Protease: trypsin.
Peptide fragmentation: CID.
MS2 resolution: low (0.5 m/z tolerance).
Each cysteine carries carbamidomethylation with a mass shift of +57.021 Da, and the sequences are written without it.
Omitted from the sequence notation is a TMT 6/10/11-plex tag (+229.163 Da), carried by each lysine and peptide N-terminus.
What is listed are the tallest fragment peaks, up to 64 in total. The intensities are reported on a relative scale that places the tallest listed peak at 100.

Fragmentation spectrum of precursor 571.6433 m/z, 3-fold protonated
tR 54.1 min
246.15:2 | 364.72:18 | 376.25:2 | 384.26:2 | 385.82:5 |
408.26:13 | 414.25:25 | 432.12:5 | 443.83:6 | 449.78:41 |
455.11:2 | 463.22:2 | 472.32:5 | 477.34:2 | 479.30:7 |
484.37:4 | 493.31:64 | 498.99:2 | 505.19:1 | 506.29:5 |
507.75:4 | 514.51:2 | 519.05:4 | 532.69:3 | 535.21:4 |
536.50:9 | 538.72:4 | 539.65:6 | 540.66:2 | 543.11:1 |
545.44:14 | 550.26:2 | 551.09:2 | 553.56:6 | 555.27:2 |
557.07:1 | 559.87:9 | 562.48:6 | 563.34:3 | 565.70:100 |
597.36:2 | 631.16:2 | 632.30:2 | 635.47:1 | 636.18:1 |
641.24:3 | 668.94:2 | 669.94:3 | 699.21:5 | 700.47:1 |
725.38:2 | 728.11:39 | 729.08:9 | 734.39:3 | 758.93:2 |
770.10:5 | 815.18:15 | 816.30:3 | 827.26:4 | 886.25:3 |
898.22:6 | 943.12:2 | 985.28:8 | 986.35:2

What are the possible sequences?
VLGAEAGASPAQGEAR (prob. 99%)

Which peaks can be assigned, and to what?
  432.12 y4
  559.87 y5
  728.11 y7
  364.72 y7++
  815.18 y8
  408.26 y8++
  886.25 y9
  507.75 y11++
  699.21 b5
  827.26 b7
  414.25 b7++
  898.22 b8
  449.78 b8++
  985.28 b9
  493.31 b9++
  641.24 b12++
  565.70 parent-H2O+++
  729.08 y7 isotope
  816.30 y8 isotope
  986.35 b9 isotope